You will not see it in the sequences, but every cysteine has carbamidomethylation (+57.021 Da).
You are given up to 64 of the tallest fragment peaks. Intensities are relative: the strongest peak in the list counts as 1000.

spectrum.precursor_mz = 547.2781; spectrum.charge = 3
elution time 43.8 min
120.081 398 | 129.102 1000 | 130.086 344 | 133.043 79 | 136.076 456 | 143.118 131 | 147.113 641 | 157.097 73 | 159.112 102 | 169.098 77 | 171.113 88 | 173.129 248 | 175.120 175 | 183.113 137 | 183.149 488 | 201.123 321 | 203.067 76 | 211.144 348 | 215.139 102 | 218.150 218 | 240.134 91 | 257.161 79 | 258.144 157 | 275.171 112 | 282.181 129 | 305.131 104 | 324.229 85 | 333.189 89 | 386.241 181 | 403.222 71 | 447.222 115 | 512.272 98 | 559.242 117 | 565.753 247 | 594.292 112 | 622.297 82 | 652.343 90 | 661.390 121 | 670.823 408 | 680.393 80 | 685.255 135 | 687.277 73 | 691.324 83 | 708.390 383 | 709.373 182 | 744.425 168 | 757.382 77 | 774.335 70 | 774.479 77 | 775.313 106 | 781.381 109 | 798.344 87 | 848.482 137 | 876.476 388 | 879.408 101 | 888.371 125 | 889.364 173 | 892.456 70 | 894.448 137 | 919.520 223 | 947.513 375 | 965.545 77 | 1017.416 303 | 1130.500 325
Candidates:
* LSVPIIQ[Deamidated]NSQCSHR, 0.40
* LSVPIIQNSQ[Deamidated]CSHR, 0.30
* LSVPIIQN[Deamidated]SQCSHR, 0.25
Observed mass: 1638.812 Da
Fragment annotation, assuming the first:
- 133.043: imm. C(cam)
- 173.129: a2
- 175.120: y1
- 183.113: b2-H2O
- 201.123: b2
- 282.181: b3-H2O
- 324.229: int. PII
- 559.242: y4
- 565.753: y9(2+)
- 622.297: y10(2+)
- 670.823: y11(2+)
- 774.335: y6
- 848.482: b8-H2O
- 888.371: y7
- 1017.416: y8
- 1130.500: y9

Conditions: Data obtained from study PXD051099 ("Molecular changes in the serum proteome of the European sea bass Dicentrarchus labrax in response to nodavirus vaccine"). The biological source of the sample is Dicentrarchus labrax. The sample: material: blood serum. Digestion enzyme: trypsin. Spectra were acquired on Orbitrap Exploris 480.